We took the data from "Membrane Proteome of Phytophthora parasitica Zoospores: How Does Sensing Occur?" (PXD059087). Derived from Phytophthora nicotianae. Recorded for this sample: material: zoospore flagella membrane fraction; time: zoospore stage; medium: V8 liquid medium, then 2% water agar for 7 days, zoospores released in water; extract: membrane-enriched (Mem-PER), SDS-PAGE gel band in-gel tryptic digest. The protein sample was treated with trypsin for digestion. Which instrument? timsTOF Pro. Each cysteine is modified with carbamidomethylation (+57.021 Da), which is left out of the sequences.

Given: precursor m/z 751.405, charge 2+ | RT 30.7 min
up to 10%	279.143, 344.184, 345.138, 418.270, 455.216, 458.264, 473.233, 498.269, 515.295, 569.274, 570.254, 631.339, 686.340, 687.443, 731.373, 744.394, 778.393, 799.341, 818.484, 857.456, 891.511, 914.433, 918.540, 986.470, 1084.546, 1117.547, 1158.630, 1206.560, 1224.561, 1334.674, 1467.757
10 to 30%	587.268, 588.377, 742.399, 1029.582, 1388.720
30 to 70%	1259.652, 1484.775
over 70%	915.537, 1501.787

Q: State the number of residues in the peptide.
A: Peptide length = 14 residues.

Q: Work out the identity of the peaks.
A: {"418.270": "y4", "588.377": "y6 +AV", "687.443": "y7 +V", "818.484": "y8 +M", "915.537": "y9 +P", "1029.582": "y10 +N", "515.295": "y10²⁺", "1158.630": "y11 +E", "1388.720": "y13 +ET", "344.184": "b3 +LET", "473.233": "b4 +E", "587.268": "b5 +N", "914.433": "b8 +PMV", "1084.546": "b10 +AV", "686.340": "y13-NH3²⁺", "455.216": "b4-H2O", "570.254": "b5-NH3", "742.399": "p-H2O²⁺"}

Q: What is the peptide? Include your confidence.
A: LETENPMVAVALSK, 99%

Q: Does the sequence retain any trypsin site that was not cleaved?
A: None.

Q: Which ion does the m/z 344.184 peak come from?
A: m/z 344.184: b3, the first 3 residues (LET), charge 1+.